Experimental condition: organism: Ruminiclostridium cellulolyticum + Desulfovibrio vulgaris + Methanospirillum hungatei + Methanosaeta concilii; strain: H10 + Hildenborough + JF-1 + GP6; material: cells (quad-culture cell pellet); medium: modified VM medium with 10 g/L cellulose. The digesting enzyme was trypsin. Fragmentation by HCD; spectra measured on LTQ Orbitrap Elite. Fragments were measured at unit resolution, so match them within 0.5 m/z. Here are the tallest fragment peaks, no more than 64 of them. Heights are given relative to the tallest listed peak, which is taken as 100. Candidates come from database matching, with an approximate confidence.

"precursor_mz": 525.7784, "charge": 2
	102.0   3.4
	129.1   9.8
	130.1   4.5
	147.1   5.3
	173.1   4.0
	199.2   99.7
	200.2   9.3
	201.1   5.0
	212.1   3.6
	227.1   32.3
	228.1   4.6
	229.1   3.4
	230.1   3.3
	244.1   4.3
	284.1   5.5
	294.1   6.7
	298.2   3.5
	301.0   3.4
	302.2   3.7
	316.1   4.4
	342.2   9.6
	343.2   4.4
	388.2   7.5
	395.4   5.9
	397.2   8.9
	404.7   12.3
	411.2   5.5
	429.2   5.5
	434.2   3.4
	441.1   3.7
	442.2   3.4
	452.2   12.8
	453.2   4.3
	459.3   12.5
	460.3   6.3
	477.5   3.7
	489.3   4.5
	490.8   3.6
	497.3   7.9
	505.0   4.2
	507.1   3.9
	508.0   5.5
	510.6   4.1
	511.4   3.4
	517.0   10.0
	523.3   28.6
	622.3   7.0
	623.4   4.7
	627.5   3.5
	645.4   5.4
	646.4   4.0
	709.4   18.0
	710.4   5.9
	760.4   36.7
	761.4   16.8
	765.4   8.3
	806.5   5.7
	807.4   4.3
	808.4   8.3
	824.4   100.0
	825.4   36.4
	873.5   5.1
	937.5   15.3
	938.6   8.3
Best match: IIDSVAGTM[Oxidation]K, confident
Formula: C44H79N11O16S
Calculated monoisotopic mass: 1049.5427 Da
Mass error: -0.4 ppm
Share of listed intensity explained: 62%
Bond coverage: 8 of 9
From protein: cellulase (Ccel_1655, B8I2L3)
Location: 259-268
Labelled peaks: 824.4 -> y8, 199.2 -> a2, 825.4 -> y8 M+1, 227.1 -> b2, 523.3 -> y5, 709.4 -> y7, 937.5 -> y9, 452.2 -> y4, 517.0 -> prec-18^2+, 129.1 -> y1-18, 342.2 -> b3, 938.6 -> y9 M+1, 622.3 -> y6, 294.1 -> y2, 710.4 -> y7 M+1, 806.5 -> y8-18, 411.2 -> b4-18, 429.2 -> b4, 147.1 -> y1, 453.2 -> y4 M+1, 434.2 -> y4-18